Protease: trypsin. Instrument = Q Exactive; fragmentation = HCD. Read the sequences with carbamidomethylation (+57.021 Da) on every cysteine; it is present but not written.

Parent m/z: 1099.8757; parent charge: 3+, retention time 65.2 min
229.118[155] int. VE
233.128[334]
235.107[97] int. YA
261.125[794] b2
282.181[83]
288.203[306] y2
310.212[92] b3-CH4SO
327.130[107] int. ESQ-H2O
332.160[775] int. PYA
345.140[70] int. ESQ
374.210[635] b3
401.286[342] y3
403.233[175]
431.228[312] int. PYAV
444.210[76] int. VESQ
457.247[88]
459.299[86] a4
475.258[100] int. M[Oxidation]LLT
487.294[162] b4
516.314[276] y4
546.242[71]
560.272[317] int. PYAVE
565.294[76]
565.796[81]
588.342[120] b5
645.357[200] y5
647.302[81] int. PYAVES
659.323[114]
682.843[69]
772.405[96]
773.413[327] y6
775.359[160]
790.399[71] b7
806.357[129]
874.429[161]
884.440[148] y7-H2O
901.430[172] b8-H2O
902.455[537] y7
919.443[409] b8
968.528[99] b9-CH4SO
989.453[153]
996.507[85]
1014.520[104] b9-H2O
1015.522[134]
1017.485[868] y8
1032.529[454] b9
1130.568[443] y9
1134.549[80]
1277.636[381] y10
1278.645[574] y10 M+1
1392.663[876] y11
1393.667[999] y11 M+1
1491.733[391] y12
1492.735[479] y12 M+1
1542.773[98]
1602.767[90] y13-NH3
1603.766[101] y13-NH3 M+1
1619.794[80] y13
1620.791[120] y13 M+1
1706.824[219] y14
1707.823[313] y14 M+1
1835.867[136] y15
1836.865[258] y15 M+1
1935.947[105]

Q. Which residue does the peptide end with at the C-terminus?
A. Arginine, R.

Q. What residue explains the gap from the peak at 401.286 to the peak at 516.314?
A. The spacing of 115.028 matches aspartate (D), whose residue mass is 115.027.

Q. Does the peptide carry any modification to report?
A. Yes: oxidation on M2.

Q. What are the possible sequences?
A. {"IM[Oxidation]LLTSDEIPYAVESQVDFLDEQEDIIR": "secure"}

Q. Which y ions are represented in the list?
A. y2, y3, y4, y5, y6, y7, y8, y9, y10, y11, y12, y13, y14 and y15.

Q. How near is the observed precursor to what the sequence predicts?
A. theoretical_mz=1099.8743; error=+1.3 ppm.

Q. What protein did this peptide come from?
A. GTPase Era (era, B5Y7V1, Coprothermobacter proteolyticus), residues 202 to 229.

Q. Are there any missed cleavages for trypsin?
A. Missed cleavages: none.